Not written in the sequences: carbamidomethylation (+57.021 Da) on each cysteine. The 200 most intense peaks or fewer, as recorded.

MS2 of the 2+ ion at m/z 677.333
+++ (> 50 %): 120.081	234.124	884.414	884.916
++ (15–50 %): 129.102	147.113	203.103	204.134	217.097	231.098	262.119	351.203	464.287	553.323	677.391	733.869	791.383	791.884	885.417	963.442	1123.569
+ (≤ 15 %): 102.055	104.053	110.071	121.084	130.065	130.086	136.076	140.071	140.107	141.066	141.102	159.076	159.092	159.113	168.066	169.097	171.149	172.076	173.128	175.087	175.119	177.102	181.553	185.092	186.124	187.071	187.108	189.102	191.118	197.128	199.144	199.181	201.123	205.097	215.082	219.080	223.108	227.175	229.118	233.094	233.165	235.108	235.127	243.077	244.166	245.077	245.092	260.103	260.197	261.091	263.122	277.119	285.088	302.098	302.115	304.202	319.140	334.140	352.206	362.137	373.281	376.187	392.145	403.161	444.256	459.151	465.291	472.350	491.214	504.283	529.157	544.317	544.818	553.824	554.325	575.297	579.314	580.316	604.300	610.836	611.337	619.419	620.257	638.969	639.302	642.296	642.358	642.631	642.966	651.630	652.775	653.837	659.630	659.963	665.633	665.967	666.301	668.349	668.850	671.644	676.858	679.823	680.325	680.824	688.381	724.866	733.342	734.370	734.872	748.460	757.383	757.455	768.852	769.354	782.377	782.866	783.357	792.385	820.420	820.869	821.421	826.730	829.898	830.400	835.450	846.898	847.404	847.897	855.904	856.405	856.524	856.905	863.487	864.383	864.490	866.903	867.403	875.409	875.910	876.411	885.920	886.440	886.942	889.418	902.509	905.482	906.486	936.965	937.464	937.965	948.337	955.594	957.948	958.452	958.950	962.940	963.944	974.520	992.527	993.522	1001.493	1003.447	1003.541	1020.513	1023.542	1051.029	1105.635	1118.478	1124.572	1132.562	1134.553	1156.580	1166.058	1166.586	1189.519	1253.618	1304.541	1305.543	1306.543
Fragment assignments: 147.113 y1 +K, 260.197 y2 +I, 373.281 y3 +L, 472.350 y4 +V, 619.419 y5 +F, 748.460 y6 +E, 863.487 y7 +N(deam), 992.527 y8 +E, 1123.569 y9 +M, 231.098 b2 +TE, 362.137 b3 +M, 129.102 y1-H2O, 130.086 y1-NH3, 974.520 y8-H2O, 203.103 a2, 334.140 a3, 376.187 int(EFV), 392.145 int(N(deam)EF), 491.214 int(N(deam)EFV), 102.055 imm E, 104.053 imm M, 120.081 imm F, 121.084 imm F+i, 864.490 y7+i, 993.522 y8+i, 1124.572 y9+i
Assignment: TEMEN(deam)EFVLIK (prob. 0.99)
Formula: C60H96N12O21S | Explained intensity: 19% | Bond coverage: 9 of 10 | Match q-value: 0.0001 | Protein: Keratin, type II cytoskeletal 8 (KRT8, P05787) | Protein positions: 187-197 | Species: Homo sapiens | Precursor neutral mass: 1352.651 Da

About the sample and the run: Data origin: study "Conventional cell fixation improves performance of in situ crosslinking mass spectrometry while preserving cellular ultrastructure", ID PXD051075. The study's record names Escherichia coli and Homo sapiens. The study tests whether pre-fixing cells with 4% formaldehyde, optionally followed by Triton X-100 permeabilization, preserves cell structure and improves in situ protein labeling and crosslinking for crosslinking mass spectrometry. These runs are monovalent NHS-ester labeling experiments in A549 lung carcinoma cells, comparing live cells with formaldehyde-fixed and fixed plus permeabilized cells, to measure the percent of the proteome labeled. Conditions of this sample: strain: A549; material: cells; treatment: 4% formaldehyde fixation; dose: 1 mM labeling reagent; time: 30 min labeling; medium: Ham's F-12K with 10% FBS. Cleaved with trypsin. MS instrument: Orbitrap Eclipse | fragmentation: HCD.